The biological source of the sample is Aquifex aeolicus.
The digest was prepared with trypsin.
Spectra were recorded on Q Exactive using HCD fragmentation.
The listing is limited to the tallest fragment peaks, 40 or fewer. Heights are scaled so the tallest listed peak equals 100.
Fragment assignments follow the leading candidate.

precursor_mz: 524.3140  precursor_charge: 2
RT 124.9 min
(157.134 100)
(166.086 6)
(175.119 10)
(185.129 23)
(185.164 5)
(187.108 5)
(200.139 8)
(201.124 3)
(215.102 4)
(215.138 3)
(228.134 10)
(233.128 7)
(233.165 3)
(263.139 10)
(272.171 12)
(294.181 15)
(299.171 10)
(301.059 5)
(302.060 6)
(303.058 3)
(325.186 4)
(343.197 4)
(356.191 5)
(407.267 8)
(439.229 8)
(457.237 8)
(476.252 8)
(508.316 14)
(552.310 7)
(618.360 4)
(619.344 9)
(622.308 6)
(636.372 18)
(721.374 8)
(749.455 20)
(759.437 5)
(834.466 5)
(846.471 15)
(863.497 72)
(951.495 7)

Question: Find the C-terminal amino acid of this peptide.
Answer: Lysine, K.

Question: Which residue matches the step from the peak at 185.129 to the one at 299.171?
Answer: The interval measures 114.042 and matches asparagine (N), residue mass 114.043.

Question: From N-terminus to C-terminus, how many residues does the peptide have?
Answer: 9 residues.

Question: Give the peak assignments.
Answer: 157.134 a2, 185.129 b2, 200.139 int IN-CO, 215.138 int TL, 228.134 int IN, 294.181 y2, 299.171 b3, 325.186 int LQT-H2O, 343.197 int LQT, 356.191 int NLQ, 407.267 y3, 457.237 int NLQT, 508.316 y4, 618.360 y5-H2O, 619.344 y5-NH3, 636.372 y5, 749.455 y6, 846.471 y7-NH3, 863.497 y7

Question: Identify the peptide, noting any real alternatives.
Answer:
1. AINLQTLFK 99%

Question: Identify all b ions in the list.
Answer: b2 and b3.

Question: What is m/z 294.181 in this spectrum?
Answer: That peak, m/z 294.181, is y2: the last 2 residues (FK), charge 1+.

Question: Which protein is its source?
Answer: 3-methyl-2-oxobutanoate hydroxymethyltransferase (panB, O67783), residues 2 to 10.

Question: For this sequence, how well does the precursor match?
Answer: By calculation the m/z is 524.3135, which means an error of +1.0 ppm.